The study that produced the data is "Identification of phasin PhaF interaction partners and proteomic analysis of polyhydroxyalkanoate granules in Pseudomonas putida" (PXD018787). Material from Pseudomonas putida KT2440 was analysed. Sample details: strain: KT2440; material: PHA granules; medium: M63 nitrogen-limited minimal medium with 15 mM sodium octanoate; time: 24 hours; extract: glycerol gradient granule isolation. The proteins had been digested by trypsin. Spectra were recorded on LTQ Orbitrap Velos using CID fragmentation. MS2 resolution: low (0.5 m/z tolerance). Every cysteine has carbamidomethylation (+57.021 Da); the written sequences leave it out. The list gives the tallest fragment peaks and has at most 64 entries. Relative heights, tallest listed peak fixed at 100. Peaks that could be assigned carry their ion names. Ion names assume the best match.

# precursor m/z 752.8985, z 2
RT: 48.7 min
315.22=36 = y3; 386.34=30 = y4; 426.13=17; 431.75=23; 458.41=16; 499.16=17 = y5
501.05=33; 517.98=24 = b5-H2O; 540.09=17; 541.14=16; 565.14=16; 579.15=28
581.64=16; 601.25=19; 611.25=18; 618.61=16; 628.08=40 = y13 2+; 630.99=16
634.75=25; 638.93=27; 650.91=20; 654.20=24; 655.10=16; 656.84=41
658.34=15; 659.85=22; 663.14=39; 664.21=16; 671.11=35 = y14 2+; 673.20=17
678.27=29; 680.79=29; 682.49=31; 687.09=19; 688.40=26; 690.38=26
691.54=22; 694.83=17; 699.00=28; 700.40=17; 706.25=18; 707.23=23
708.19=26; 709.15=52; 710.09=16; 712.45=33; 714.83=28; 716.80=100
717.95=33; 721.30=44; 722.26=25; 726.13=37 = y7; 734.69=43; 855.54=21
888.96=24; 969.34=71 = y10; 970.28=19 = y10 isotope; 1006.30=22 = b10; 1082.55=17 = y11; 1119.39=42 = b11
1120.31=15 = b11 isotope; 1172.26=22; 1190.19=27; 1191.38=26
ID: YSTALDAGQVLAPAK (99%)
Modifications: none | Chemical formula: C67H109N17O22 | Calculated mass: 1503.7933 Da | Explained intensity: 24% | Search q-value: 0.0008 | Taxon: Pseudomonas putida | Precursor neutral mass: 1503.782 Da